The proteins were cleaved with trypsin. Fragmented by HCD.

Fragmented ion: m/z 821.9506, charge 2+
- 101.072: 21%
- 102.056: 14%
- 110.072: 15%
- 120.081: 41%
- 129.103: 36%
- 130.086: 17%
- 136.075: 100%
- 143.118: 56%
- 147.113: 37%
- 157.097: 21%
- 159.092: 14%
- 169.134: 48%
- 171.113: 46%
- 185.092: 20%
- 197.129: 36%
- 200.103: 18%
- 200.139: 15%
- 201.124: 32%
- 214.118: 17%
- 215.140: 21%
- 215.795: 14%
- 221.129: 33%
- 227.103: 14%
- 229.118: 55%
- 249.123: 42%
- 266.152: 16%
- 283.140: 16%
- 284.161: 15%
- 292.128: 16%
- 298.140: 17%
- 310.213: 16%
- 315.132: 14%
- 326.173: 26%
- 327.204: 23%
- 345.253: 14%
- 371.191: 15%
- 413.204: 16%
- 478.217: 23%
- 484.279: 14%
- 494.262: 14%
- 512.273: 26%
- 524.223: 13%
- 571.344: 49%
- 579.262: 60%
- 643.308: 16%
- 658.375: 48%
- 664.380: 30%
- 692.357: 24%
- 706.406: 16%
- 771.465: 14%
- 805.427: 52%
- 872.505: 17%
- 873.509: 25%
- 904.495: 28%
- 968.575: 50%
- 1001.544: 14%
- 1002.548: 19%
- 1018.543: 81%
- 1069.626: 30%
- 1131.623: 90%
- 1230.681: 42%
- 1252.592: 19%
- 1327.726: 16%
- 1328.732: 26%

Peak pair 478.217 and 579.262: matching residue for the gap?
A residue mass of 101.048, that of threonine (T), matches the observed gap of 101.045.

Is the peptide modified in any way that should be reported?
No modification to report.

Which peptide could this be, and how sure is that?
LDSPVLNVLITSEDK
Estimated confidence: 99%

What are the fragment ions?
102.056 [imm E], 129.103 [y1-H2O+], 130.086 [y1-NH3+], 147.113 [y1+], 201.124 [a2+], 229.118 [b2+], 266.152 [int SPV-H2O], 284.161 [int SPV], 298.140 [b3-H2O+], 310.213 [int PVL], 327.204 [int VLN], 413.204 [b4+], 478.217 [y4+], 484.279 [a5+], 494.262 [b5-H2O+], 512.273 [b5+], 579.262 [y5+], 664.380 [y12++], 692.357 [y6+], 805.427 [y7+], 904.495 [y8+], 1018.543 [y9+], 1131.623 [y10+], 1230.681 [y11+], 1327.726 [y12+], 1328.732 [y12+ isotope]

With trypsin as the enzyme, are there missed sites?
The peptide contains none.

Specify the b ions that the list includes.
b2, b4 and b5.

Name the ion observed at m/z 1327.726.
The identity of the m/z 1327.726 peak is y12+: the last 12 residues (PVLNVLITSEDK), charge 1+.

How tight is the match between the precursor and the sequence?
Referenced to the computed m/z of 821.9485, the error is +2.5 ppm.